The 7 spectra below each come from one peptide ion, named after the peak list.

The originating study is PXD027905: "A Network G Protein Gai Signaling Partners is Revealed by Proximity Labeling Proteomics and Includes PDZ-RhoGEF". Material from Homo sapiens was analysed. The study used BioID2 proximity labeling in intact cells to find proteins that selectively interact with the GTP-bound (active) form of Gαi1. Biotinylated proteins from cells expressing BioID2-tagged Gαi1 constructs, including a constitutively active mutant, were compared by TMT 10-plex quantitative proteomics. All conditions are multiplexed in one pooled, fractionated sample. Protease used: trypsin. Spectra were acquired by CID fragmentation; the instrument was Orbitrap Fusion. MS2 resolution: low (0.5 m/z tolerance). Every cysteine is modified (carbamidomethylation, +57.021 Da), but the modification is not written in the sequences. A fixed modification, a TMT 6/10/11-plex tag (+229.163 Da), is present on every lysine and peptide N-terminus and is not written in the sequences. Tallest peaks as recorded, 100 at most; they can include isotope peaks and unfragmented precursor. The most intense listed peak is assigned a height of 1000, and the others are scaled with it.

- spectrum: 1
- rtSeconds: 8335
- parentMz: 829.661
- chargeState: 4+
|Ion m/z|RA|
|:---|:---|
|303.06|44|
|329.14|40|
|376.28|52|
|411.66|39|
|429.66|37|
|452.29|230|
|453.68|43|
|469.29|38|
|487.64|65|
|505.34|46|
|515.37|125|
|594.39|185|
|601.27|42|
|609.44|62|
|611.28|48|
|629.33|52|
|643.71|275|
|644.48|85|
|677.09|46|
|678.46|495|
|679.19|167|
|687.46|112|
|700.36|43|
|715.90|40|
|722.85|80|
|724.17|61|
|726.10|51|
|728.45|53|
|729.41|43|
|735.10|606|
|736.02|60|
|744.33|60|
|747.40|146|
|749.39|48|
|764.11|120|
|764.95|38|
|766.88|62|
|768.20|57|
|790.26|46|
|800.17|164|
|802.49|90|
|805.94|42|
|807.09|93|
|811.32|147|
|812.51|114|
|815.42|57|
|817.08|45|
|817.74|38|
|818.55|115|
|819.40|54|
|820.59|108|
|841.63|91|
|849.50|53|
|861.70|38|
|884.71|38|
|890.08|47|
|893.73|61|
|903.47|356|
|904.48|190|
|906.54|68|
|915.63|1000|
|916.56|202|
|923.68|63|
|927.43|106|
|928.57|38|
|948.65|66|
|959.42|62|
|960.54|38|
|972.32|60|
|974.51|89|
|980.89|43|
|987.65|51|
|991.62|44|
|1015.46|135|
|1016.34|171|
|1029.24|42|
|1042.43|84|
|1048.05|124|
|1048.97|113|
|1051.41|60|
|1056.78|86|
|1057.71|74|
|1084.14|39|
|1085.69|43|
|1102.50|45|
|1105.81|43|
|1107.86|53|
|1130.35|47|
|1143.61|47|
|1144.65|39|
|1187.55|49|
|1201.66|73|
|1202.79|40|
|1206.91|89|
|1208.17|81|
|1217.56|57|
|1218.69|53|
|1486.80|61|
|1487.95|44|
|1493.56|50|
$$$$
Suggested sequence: AEVM[+15.9949]APDVEVSLPSVETDVQAPGSMLDGAR
Confidence in the match: probable, 90%
Peaks accounted for: y_3 at 303.06, y_9++ at 452.29, b_9++ at 594.39, b_11++ at 687.46, b_5 at 747.40, y_7 at 749.39, y_9 at 903.47, y_9 isotope at 904.48, y_18++ at 915.63, b_7 at 959.42, b_7 isotope at 960.54, y_10 at 974.51, y_20++ at 1015.46, y_11 at 1102.50, b_9 at 1187.55, y_12 at 1201.66, y_12 isotope at 1202.79, b_21++ at 1206.91, b_12 at 1486.80, b_12 isotope at 1487.95

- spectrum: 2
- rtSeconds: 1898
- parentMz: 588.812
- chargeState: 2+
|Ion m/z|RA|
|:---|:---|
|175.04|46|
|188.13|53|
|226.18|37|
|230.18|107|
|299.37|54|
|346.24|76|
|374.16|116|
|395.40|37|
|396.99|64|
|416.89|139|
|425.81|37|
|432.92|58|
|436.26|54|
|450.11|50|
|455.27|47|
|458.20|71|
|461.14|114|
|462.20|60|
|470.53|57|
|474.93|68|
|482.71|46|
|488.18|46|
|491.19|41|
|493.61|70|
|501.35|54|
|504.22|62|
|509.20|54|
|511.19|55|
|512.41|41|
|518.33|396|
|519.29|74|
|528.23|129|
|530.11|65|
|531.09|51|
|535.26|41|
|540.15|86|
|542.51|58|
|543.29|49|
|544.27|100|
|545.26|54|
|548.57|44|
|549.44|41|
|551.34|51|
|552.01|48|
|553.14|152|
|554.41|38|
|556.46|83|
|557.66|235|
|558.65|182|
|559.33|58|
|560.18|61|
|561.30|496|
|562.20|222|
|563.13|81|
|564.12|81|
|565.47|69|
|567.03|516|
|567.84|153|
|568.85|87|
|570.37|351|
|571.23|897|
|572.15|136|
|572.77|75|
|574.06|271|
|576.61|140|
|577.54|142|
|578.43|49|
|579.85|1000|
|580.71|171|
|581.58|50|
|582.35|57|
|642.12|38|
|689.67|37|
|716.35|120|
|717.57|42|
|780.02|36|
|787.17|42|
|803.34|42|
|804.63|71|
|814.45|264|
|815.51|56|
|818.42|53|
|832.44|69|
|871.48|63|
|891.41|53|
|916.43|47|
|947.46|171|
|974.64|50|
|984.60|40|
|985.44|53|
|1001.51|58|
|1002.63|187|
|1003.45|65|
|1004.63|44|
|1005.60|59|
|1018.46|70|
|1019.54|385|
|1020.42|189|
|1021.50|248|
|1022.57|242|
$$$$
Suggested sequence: GSSGAPQTSR
Confidence in the match: probable, 95%
Peaks accounted for: y_1 at 175.04, b_2 at 374.16, b_3 at 461.14, y_4 at 491.19, b_4 at 518.33, b_4 isotope at 519.29, b_5-H2O or y_5-NH3 at 571.23, precursor-H2O++ at 579.85, y_7 at 716.35, b_7 at 814.45, b_7 isotope at 815.51, b_9-H2O at 984.60, b_9-NH3 at 985.44, b_9 at 1002.63, b_9 isotope at 1003.45

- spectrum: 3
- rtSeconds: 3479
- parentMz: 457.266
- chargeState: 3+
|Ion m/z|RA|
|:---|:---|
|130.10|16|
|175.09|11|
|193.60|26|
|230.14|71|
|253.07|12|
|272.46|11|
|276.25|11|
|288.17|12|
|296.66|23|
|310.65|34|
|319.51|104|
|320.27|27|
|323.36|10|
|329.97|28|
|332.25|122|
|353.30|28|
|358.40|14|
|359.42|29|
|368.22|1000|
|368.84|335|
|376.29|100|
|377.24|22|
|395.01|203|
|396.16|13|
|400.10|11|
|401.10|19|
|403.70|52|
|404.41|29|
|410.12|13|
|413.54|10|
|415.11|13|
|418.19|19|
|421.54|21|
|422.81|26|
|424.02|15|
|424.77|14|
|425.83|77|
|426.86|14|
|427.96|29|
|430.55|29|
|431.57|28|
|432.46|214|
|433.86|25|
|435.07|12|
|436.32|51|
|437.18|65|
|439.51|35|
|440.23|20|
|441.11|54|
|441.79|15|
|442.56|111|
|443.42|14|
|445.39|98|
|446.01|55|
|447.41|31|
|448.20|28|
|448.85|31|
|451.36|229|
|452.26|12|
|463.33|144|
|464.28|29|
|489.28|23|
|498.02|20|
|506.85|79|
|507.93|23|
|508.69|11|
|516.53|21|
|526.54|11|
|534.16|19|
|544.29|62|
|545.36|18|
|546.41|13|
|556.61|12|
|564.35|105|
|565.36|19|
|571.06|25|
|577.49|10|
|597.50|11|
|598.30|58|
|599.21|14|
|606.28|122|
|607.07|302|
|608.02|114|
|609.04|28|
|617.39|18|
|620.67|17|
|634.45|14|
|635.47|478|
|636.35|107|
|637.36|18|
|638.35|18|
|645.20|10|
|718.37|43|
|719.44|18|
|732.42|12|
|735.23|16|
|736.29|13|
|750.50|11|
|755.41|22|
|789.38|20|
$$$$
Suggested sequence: RFSDATSK
Confidence in the match: secure, 99%
Peaks accounted for: b_4++ at 368.22, y_1 at 376.29, y_1 isotope at 377.24, b_5-H2O++ at 395.01, b_5++ at 403.70, b_6-H2O++ or y_2-H2O at 445.39, precursor-H2O+++ at 451.36, y_2 at 463.33, y_2 isotope at 464.28, y_3 at 564.35, y_3 isotope at 565.36, y_4 at 635.47, y_4 isotope at 636.35

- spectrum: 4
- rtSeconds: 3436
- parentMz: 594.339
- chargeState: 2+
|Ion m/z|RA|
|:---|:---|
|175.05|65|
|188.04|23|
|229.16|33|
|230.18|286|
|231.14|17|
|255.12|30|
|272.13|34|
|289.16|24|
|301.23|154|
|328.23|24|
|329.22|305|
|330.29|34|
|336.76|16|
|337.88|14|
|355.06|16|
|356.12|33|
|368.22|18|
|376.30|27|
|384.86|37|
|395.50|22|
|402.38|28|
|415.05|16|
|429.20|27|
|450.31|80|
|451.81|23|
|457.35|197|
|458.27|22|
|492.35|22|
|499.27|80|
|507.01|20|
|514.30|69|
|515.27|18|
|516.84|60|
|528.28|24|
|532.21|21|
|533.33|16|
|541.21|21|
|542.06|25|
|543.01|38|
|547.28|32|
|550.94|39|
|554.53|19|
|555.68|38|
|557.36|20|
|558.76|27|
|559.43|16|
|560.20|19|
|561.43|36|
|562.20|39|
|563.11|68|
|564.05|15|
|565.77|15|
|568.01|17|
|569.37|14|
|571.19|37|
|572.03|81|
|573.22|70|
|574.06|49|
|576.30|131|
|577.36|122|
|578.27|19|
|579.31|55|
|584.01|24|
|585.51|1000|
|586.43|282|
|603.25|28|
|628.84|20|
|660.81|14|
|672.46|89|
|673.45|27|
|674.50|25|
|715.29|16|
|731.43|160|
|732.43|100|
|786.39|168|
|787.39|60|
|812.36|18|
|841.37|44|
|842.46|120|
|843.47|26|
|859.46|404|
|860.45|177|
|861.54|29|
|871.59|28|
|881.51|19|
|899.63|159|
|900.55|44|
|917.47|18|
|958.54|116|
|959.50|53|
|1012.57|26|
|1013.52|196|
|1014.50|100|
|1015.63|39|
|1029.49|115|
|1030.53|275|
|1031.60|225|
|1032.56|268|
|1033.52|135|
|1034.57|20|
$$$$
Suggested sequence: VQGASNLNR
Confidence in the match: secure, 99%
Peaks accounted for: y_1 at 175.05, y_2 at 289.16, a_1 at 301.23, b_1 at 329.22, y_3 at 402.38, b_2 at 457.35, b_2 isotope at 458.27, y_4-NH3 at 499.27, b_3 at 514.30, b_3 isotope at 515.27, precursor-H2O++ at 585.51, y_5 at 603.25, b_5 at 672.46, b_5 isotope at 673.45, y_7 at 731.43, b_6 at 786.39, b_6 isotope at 787.39, y_8-NH3 at 842.46, y_8-NH3 isotope at 843.47, y_8 at 859.46, y_8 isotope at 860.45, b_7 at 899.63, b_7 isotope at 900.55, b_8 at 1013.52, b_8 isotope at 1014.50

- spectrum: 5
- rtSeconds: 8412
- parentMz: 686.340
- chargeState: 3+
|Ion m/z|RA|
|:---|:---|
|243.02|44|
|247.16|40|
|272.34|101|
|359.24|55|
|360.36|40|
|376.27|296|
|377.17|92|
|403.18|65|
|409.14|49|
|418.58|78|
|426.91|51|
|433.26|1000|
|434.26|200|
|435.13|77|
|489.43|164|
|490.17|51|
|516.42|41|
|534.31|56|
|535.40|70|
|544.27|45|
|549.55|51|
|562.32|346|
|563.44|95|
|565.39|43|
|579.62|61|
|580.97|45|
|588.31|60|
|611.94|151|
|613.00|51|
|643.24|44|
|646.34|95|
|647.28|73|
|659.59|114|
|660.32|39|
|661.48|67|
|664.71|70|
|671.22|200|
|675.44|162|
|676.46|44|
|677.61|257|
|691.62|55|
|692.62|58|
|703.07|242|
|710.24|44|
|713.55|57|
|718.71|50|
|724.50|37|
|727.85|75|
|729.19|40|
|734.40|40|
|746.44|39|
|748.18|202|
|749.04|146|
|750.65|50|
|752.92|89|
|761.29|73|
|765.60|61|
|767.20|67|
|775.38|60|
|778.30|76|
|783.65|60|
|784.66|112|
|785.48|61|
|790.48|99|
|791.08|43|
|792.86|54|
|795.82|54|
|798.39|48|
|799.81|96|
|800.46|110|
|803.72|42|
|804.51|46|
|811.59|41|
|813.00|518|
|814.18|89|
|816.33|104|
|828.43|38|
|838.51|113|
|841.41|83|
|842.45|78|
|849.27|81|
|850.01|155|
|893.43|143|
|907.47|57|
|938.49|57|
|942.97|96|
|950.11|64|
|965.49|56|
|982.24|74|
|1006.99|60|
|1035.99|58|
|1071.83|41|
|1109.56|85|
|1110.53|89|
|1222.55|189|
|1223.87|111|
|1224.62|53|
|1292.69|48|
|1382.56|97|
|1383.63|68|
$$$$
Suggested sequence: CYVPESCPCIWK
Confidence in the match: secure, 99%
Peaks accounted for: y_1-NH3 at 359.24, y_1 at 376.27, y_1 isotope at 377.17, y_2 at 562.32, b_8++ at 611.94, y_3 at 675.44, y_3 isotope at 676.46, b_10++ at 748.18, y_10++ at 752.92, b_11++ at 841.41, b_6 at 965.49, b_8 at 1222.55, b_9 at 1382.56, b_9 isotope at 1383.63

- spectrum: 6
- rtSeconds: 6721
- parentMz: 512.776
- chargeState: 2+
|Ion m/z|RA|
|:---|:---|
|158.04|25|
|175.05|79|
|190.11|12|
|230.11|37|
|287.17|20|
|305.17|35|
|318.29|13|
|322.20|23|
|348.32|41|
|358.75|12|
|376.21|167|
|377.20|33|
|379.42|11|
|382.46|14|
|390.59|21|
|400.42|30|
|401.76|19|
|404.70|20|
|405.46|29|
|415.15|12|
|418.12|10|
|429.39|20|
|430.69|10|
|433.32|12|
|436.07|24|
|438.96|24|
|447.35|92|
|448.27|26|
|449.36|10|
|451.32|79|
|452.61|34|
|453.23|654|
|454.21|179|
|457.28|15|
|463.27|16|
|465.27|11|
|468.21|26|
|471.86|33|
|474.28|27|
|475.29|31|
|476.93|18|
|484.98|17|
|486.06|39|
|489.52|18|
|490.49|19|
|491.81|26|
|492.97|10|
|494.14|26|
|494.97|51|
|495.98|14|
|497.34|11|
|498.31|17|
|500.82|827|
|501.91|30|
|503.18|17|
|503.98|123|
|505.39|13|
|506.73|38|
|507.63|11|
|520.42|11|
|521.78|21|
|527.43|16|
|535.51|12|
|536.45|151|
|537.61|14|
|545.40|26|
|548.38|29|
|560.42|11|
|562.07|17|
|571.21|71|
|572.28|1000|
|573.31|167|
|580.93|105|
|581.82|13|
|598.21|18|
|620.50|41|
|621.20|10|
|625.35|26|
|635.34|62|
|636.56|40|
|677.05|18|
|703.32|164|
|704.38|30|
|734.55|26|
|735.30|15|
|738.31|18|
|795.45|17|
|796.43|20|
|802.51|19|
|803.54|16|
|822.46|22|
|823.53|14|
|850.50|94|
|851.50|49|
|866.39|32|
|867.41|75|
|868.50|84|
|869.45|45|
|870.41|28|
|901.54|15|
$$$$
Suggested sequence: GLGDMFR
Confidence in the match: secure, 98%
Peaks accounted for: y_1-NH3 at 158.04, y_1 at 175.05, y_2-NH3 at 305.17, y_2 at 322.20, y_3 at 453.23, y_3 isotope at 454.21, precursor-H2O++ at 503.98, b_4 at 572.28, b_4 isotope at 573.31, y_5 at 625.35, b_5 at 703.32, b_5 isotope at 704.38, b_6 at 850.50, b_6 isotope at 851.50

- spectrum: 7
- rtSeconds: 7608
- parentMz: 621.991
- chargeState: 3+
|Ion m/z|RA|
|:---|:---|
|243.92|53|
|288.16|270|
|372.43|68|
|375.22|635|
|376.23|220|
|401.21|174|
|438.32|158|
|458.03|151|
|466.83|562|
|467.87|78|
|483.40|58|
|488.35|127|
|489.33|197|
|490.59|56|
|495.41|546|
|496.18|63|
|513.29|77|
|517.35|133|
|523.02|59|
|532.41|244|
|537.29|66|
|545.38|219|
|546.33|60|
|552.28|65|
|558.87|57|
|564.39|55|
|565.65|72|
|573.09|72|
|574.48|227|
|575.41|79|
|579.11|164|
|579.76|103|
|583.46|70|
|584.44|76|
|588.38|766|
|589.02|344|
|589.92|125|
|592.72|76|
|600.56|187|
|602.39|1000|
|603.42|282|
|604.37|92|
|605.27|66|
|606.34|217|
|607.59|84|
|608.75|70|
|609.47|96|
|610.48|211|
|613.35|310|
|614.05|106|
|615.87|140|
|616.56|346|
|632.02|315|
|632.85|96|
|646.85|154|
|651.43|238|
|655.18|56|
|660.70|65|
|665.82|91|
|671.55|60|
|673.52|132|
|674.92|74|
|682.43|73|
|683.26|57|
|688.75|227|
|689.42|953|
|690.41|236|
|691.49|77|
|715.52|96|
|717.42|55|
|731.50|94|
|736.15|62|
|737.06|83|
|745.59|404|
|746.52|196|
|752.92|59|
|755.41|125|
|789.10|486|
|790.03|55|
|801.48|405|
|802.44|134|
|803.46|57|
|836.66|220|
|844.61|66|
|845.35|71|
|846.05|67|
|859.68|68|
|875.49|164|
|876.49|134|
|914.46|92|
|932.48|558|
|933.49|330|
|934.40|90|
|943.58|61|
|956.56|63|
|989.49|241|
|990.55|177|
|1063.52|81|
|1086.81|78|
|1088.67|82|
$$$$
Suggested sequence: ESAVGQMGWSGGLSLR
Confidence in the match: secure, 99%
Peaks accounted for: y_2 at 288.16, y_3 at 375.22, y_3 isotope at 376.23, y_8++ at 438.32, y_9++ at 466.83, y_4 at 488.35, a_3 at 489.33, b_8++ at 495.41, b_3 at 517.35, y_10++ at 532.41, y_5 at 545.38, y_5 isotope at 546.33, y_6-H2O at 584.44, b_9++ at 588.38, y_6 at 602.39, y_6 isotope at 603.42, b_10++ at 632.02, b_11-H2O++ at 651.43, b_5 at 673.52, b_12++ at 688.75, y_7 at 689.42, y_7 isotope at 690.41, b_13++ at 745.59, b_14++ at 789.10, b_6 at 801.48, b_6 isotope at 802.44, b_15-H2O++ at 836.66, y_8 at 875.49, b_7-H2O or y_9-H2O at 914.46, y_9 or b_7 at 932.48, b_8 at 989.49, b_8 isotope at 990.55, y_10 at 1063.52